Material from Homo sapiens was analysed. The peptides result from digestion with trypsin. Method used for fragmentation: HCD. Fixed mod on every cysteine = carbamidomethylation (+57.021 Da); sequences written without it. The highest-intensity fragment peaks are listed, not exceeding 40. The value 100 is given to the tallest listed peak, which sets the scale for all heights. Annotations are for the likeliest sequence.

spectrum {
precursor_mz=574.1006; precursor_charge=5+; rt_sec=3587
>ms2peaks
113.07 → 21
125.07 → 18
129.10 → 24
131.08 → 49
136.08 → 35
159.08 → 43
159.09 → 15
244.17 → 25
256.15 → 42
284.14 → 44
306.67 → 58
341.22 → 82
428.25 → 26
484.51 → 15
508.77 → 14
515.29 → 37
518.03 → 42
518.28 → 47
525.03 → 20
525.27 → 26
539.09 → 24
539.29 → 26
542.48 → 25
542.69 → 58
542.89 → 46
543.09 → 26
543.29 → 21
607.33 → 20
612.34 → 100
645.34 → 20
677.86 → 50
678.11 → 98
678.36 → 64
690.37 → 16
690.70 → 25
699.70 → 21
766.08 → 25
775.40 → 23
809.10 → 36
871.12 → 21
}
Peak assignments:
| m/z | ion |
|---|---|
| 129.10 | y1-H2O |
| 131.08 | a2 |
| 136.08 | Y immonium |
| 159.08 | b2 |
| 159.09 | W immonium |
| 244.17 | y2 |
| 256.15 | internal PW-CO |
| 284.14 | internal PW |
| 306.67 | y6++ |
| 341.22 | y3 |
| 428.25 | y4 |
| 515.29 | y5 |
| 612.34 | y6 |
| 690.37 | y17+++ |
| 690.70 | y17+++ isotope |
| 766.08 | y20+++ |
| 775.40 | y7 |
| 809.10 | y21+++ |
| 871.12 | y22+++ |
Sequence: GTPWEGGLFKLRMLFKDDYPSSPPK - probable
Mods: none
Formula: C134H200N32O36S
Calculated mass: 2865.4524 Da
Intensity explained: 51%
Bond coverage: 11 of 24
Protein: SUMO-conjugating enzyme UBC9 (UBE2I, P63279)
Position in protein: 50-74